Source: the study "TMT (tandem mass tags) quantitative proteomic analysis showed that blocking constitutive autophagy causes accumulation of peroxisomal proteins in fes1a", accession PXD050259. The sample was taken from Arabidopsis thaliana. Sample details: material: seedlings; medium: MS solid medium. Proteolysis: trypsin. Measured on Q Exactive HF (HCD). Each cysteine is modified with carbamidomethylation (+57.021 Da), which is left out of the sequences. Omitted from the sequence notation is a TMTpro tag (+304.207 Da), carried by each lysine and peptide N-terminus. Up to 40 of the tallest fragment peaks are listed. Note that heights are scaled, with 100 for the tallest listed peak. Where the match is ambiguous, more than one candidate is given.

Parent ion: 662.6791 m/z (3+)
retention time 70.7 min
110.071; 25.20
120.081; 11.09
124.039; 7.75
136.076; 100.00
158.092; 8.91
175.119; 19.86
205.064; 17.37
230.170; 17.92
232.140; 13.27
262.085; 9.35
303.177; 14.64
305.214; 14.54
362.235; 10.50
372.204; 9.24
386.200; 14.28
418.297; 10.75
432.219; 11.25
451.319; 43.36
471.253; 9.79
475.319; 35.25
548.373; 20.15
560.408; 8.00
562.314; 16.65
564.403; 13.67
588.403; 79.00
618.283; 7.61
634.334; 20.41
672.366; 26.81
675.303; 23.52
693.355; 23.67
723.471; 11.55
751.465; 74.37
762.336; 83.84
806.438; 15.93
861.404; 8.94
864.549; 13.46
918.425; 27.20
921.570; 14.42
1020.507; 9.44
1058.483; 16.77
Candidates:
1) GLLYLGM[+15.9949]GVSGGEEGAR	0.99
PTMs: oxidation on M7; Explained intensity: 66%; Backbone bonds with an ion: 14 of 16; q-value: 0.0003; Stretches of unproven order: G12-E13, G15-A16
Assignments:
175.119,y1 +R
303.177,y3 +GA
432.219,y4 +E
618.283,y6 +GE
675.303,y7 +G
762.336,y8 +S
861.404,y9 +V
918.425,y10 +G
362.235,b1 +G
475.319,b2 +L
588.403,b3 +L
751.465,b4 +Y
864.549,b5 +L
921.570,b6 +G
158.092,y1-17
1058.483,y12-64
560.408,a3
723.471,a4
205.064,int(GM[+15.9949])
262.085,int(GM[+15.9949]G)
136.076,Y immonium
305.214,whole tag